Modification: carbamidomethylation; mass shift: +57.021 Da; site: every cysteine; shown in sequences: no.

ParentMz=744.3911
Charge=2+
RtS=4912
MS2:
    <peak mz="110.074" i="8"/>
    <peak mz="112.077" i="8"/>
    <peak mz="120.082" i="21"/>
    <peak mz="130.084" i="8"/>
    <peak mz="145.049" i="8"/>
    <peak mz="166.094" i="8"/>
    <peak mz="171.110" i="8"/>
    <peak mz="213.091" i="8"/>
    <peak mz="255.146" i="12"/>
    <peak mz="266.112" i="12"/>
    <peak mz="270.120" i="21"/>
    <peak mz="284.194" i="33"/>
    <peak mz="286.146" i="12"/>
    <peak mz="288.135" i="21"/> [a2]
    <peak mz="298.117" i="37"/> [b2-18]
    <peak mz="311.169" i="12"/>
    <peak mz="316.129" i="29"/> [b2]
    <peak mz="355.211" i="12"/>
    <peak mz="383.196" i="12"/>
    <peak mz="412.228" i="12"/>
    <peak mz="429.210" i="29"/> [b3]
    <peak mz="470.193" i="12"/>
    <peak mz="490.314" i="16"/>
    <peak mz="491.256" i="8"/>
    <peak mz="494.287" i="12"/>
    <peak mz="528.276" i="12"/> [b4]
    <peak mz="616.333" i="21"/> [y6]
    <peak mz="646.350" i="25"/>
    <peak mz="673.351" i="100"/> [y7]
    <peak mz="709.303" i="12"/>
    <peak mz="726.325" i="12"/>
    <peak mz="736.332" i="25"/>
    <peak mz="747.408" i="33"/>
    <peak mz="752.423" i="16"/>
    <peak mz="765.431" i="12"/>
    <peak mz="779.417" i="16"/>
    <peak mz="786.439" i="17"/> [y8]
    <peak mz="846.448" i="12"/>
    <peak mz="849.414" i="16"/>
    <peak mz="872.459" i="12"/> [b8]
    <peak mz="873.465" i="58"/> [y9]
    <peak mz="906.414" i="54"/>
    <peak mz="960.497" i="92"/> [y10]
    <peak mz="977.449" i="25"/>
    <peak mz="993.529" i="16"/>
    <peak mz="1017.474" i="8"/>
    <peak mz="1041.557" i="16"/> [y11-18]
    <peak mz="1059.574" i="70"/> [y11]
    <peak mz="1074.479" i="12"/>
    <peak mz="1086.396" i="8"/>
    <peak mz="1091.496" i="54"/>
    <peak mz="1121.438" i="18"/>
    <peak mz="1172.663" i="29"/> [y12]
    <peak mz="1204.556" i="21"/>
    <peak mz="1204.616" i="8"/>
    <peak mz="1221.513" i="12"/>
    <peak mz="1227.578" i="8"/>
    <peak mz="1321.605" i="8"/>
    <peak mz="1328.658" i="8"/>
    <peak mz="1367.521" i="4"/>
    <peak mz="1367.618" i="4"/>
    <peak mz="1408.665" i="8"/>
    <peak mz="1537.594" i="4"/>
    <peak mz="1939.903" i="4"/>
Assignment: EWIVSSLGPDAVSK (99%)
Formula: C67H106N16O22
Matched intensity: 42%
Bond coverage: 7 of 13
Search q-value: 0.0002
Residues whose order the peaks leave open: E1-W2, P9-K14

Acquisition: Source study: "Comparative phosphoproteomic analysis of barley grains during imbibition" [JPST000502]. Sample conditions: organism: Hordeum vulgare; strain: Golden Promise; material: embryo; extract: phosphopeptide enrichment (HAMMOC, titania). The digest was prepared with trypsin. Which instrument? TripleTOF 5600.